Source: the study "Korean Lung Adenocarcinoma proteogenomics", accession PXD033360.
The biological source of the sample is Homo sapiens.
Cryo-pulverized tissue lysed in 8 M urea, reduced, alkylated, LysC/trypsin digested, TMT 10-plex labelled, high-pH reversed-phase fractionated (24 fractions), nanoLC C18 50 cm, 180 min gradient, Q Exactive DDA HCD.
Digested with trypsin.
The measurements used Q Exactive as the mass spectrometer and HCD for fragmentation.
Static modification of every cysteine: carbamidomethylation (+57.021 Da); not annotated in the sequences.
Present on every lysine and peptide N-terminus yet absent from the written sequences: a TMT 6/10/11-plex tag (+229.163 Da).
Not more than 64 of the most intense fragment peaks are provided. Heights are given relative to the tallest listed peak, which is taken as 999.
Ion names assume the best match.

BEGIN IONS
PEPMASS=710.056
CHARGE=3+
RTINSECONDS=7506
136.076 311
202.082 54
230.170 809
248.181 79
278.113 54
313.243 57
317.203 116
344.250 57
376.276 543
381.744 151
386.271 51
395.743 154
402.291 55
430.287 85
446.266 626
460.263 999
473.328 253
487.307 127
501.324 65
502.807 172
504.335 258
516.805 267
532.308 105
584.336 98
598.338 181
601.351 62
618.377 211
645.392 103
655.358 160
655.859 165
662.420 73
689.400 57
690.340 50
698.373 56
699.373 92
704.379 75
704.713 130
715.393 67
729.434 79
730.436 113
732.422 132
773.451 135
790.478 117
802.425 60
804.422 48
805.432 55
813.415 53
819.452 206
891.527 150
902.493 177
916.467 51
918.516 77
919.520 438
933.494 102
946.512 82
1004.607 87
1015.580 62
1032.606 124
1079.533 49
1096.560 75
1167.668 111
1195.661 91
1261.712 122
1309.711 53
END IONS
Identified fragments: 376.276 is y1 +K; 504.335 is y2 +Q; 618.377 is y3 +N; 732.422 is y4 +N; 819.452 is y5 +S; 933.494 is y6 +N; 1096.560 is y7 +Y; 386.271 is b1 +R; 662.420 is b3 +YL; 790.478 is b4 +Q; 395.743 is b4^2+; 919.520 is b5 +E; 460.263 is b5^2+; 1032.606 is b6 +I; 516.805 is b6^2+; 1195.661 is b7 +Y; 598.338 is b7^2+; 1309.711 is b8 +N; 655.358 is b8^2+; 487.307 is y2-NH3; 601.351 is y3-NH3; 715.393 is y4-NH3; 802.425 is y5-NH3; 916.467 is y6-NH3; 1079.533 is y7-NH3; 532.308 is b2-NH3; 645.392 is b3-NH3; 773.451 is b4-NH3; 902.493 is b5-NH3; 1015.580 is b6-NH3; 891.527 is a5; 1004.607 is a6; 1167.668 is a7; 704.379 is precursor-NH3^3+; 202.082 is internal-NS; 278.113 is internal-YN; 136.076 is immonium Y; 230.170 is cleaved tag; 655.859 is b8^2+ M+1; 704.713 is precursor-NH3^3+ M+1
Interpretation: RYLQEIYNSNNQK, probability 99%
Explained intensity: 73% | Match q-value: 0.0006 | Protein: Fibrinogen gamma chain (FGG, P02679) | Taxon: Homo sapiens | Precursor neutral mass: 2127.146 Da | Termini: one end was not made by the enzyme